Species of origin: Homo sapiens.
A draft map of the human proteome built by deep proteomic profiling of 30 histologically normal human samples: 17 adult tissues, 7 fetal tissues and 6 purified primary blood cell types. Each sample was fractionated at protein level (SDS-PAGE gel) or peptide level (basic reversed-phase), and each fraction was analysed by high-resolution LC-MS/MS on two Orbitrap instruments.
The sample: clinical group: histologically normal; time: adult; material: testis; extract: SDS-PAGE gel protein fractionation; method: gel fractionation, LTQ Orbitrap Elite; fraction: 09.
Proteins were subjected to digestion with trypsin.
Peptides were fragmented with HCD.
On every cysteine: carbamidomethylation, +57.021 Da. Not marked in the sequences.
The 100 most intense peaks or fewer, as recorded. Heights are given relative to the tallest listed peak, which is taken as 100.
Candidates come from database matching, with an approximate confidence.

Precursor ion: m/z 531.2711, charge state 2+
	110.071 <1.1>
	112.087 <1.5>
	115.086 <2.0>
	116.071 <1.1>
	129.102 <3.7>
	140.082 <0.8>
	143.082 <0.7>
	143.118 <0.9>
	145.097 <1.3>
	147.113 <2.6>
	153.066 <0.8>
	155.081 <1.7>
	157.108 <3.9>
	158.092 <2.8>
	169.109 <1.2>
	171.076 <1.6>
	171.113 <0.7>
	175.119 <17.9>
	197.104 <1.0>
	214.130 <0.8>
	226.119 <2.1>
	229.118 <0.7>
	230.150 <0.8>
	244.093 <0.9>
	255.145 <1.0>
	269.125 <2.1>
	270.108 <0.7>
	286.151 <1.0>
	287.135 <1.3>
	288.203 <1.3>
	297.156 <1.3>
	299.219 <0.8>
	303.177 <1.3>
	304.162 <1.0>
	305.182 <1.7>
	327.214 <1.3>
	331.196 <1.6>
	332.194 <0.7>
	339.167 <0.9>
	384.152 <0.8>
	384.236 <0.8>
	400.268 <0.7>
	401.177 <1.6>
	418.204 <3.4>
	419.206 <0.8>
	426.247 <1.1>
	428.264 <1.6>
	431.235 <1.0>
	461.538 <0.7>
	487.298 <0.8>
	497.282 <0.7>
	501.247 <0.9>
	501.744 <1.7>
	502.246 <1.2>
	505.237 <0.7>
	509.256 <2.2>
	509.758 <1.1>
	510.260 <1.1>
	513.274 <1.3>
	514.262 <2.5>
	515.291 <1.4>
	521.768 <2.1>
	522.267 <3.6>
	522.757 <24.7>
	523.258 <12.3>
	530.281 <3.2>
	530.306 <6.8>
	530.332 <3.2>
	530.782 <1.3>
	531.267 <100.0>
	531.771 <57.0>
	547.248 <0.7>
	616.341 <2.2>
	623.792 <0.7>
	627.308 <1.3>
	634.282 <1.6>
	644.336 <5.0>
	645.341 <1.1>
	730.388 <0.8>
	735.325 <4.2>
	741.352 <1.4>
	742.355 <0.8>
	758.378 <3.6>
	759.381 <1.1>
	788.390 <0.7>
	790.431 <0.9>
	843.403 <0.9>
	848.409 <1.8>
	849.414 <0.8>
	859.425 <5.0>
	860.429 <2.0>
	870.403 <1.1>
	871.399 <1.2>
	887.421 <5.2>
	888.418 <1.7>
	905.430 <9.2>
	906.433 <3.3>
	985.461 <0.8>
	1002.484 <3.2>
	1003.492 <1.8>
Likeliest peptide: RGITSENER (prob. 99%)
Modified residues: none; Monoisotopic mass: 1060.5261 Da; Protein: Wolframin (WFS1, O76024); Residues: 153-161; Organism: Homo sapiens; Precursor neutral mass: 1060.528 Da; Stretches of unproven order: none
Assigned peaks: 531.267 -> precursor^2+ | 531.771 -> precursor^2+ 13C | 522.757 -> precursor-NH3^2+ | 175.119 -> y1 | 523.258 -> precursor-NH3^2+ 13C | 905.430 -> y8 | 887.421 -> b8 | 644.336 -> b6 | 859.425 -> a8 | 735.325 -> y6 | 157.108 -> y1-H2O | 522.267 -> precursor-H2O^2+ | 758.378 -> b7 | 418.204 -> y3 | 906.433 -> y8 13C | 158.092 -> y1-NH3 | 616.341 -> a6 | 860.429 -> a8 13C | 848.409 -> y7 | 888.418 -> b8 13C | 428.264 -> b4 | 634.282 -> y5 | 401.177 -> y3-NH3 | 112.087 -> Imm-R-NH3 | 515.291 -> b5 | 741.352 -> b7-NH3 | 627.308 -> b6-NH3 | 327.214 -> b3 | 287.135 -> y2-NH3 | 871.399 -> b8-NH3 13C | 759.381 -> b7 13C | 870.403 -> b8-NH3 | 645.341 -> b6 13C | 197.104 -> b2-NH3 | 304.162 -> y2 | 286.151 -> y2-H2O | 143.118 -> internal GI-CO | 244.093 -> internal EN | 742.355 -> b7-NH3 13C | 419.206 -> y3 13C | 730.388 -> a7 | 849.414 -> y7 13C | 487.298 -> a5 | 299.219 -> a3 | 214.130 -> b2 | 171.113 -> internal GI | 497.282 -> b5-H2O | 547.248 -> y4 | 400.268 -> a4